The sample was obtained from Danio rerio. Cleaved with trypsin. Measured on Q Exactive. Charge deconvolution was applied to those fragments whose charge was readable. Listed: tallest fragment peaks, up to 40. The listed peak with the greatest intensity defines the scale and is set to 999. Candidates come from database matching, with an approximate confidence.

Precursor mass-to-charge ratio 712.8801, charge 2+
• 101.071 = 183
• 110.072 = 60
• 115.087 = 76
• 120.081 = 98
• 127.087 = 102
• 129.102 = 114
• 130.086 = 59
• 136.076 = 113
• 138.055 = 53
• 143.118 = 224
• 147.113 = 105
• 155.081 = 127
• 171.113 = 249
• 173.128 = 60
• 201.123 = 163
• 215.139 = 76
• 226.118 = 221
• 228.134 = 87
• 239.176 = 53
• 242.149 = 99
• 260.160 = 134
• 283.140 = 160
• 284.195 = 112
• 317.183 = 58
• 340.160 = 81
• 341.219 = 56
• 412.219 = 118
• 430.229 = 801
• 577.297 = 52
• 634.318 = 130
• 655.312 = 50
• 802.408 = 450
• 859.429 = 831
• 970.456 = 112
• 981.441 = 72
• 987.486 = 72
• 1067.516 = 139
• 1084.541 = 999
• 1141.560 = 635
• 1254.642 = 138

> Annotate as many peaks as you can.
101.071 -> imm Q | 120.081 -> imm F | 127.087 -> internal GP-CO | 129.102 -> y1-H2O | 130.086 -> y1-NH3 | 143.118 -> a2 | 147.113 -> y1 | 155.081 -> internal GP | 171.113 -> b2 | 226.118 -> internal PQ | 242.149 -> y2-H2O | 260.160 -> y2 | 283.140 -> internal GPQ | 284.195 -> b3 | 317.183 -> y3 | 340.160 -> internal GPQG | 341.219 -> b4 | 412.219 -> y4-H2O | 430.229 -> y4 | 577.297 -> y5 | 634.318 -> y6 | 802.408 -> y8 | 859.429 -> y9 | 970.456 -> y10-NH3 | 987.486 -> y10 | 1067.516 -> y11-NH3 | 1084.541 -> y11 | 1141.560 -> y12 | 1254.642 -> y13

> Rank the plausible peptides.
GLLGPQGPAGFP[Oxidation]GP[Oxidation]K - 0.90